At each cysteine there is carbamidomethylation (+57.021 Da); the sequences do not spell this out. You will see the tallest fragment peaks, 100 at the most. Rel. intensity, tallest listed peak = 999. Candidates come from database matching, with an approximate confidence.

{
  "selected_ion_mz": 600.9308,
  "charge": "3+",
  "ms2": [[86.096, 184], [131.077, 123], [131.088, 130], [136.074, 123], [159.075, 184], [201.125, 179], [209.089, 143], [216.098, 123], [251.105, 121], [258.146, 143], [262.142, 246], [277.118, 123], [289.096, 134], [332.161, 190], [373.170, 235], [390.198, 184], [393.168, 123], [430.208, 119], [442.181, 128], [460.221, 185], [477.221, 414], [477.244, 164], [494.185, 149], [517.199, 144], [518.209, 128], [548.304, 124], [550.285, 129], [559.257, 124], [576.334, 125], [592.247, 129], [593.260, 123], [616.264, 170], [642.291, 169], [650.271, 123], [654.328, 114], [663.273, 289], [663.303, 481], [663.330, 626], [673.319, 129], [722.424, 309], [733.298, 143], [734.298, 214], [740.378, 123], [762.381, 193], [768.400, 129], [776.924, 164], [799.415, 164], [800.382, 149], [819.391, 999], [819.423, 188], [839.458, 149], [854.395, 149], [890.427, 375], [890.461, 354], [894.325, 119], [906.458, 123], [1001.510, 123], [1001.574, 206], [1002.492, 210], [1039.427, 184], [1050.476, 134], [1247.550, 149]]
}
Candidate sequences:
1. SAVDYNTCAGVWSQDK	99%
PTMs: only the fixed ones
Molecular formula: C76H113N21O28S
Calculated mass: 1799.7785 Da
From protein: YTH domain-containing family protein 2 (YTHDF2, Q9Y5A9)
Protein's organism: Homo sapiens
Residues the ladder does not order: S1-A2, Y5-N6, W12-S13, D15-K16
Assignments: 262.14 -> y_2, 390.20 -> y_3, 663.30 -> y_5, 332.16 -> y_5++, 762.38 -> y_6, 819.39 -> y_7, 890.43 -> y_8, 1050.48 -> y_9, 159.08 -> b_2, 258.15 -> b_3, 373.17 -> b_4, 650.27 -> b_6, 1039.43 -> b_10, 1247.55 -> y_11-H2O, 734.30 -> b_7-NH3, 894.33 -> b_8-NH3, 289.10 -> CAG internal, 430.21 -> GVWS internal, 494.19 -> DYNT internal, 136.07 -> Imm-Y

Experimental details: The sample analysed here came from Homo sapiens. Sample conditions: strain: 201B7 induced pluripotent stem cell line (passage 32); material: cell lysate tryptic digest. Digestion enzyme: trypsin. Tandem mass spectra were obtained on TripleTOF 5600.